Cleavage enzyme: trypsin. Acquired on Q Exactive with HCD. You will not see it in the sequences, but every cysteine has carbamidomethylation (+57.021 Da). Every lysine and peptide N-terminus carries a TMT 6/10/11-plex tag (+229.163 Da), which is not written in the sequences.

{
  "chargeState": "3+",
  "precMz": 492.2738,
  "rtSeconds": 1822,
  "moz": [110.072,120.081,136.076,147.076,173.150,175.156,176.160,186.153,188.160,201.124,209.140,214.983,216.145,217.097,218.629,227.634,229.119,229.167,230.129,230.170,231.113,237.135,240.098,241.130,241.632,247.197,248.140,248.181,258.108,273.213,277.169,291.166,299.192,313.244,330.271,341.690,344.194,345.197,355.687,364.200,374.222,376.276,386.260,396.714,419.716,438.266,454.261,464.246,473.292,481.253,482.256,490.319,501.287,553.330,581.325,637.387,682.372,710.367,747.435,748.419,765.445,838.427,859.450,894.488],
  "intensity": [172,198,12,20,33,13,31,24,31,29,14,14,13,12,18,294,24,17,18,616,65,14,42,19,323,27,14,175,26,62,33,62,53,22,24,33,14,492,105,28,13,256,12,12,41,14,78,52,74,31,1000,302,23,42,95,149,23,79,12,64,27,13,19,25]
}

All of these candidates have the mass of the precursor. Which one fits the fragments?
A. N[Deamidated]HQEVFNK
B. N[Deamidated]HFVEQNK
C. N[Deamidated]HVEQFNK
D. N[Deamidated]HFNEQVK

Option C, N[Deamidated]HVEQFNK. Looking at matched b and y ions, we get 8 for A, 5 for B, 14 for C and 4 for D.

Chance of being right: 99%
What each peak is: 482.26 b2, 230.17 whole tag, 345.20 b1, 241.63 b2++, 490.32 y2, 376.28 y1, 120.08 immonium F, 110.07 immonium H, 637.39 y3, 355.69 b4++, 581.33 b3, 710.37 b4, 454.26 a2, 473.29 y2-NH3, 748.42 y4-NH3, 291.17 b3++, 464.25 b2-H2O, 553.33 a3, 240.10 internal EQ-H2O, 419.72 b5++, 201.12 internal VE-CO, 765.45 y4, 258.11 internal EQ, 894.49 y5, 229.12 internal VE, 682.37 a4, 237.14 internal HV, 209.14 internal HV-CO, 838.43 b5, 747.44 y4-H2O